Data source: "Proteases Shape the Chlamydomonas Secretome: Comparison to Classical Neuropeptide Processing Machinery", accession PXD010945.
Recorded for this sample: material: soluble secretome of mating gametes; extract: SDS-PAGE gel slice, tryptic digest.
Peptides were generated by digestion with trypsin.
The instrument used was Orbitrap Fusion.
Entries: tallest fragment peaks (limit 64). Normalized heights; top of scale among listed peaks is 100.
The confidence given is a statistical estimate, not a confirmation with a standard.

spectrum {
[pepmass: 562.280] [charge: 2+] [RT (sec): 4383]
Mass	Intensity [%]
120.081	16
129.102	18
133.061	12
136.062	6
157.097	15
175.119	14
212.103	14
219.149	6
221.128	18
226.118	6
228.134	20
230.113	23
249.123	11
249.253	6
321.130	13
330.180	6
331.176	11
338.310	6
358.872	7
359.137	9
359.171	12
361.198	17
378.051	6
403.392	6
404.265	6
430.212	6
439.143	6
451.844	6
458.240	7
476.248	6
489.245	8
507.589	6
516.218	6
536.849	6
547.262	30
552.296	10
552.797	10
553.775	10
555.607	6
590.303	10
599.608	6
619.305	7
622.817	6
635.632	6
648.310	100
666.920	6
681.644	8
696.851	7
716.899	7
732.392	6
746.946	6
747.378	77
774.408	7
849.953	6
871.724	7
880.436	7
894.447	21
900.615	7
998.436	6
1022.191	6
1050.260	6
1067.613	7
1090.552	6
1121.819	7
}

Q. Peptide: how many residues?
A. 10 residues long.

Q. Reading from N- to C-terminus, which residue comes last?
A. R, arginine.

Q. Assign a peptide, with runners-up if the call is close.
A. GATFVTGEWR, confident

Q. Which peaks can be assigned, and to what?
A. 175.119 (y(1)), 361.198 (y(2)), 547.262 (y(4)), 648.310 (y(5)), 747.378 (y(6)), 894.447 (y(7)), 230.113 (b(3)), 476.248 (b(5)), 489.245 (y(8)-H2O++), 212.103 (b(3)-H2O), 359.171 (b(4)-H2O), 458.240 (b(5)-H2O), 221.128 (TF-CO internal), 249.123 (TF internal), 120.081 (F immonium)

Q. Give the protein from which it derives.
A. NADP-dependent glyceraldehyde-3-phosphate dehydrogenase (CHLRE_12g556600v5, A0A2K3D5S6), residues 360 to 369.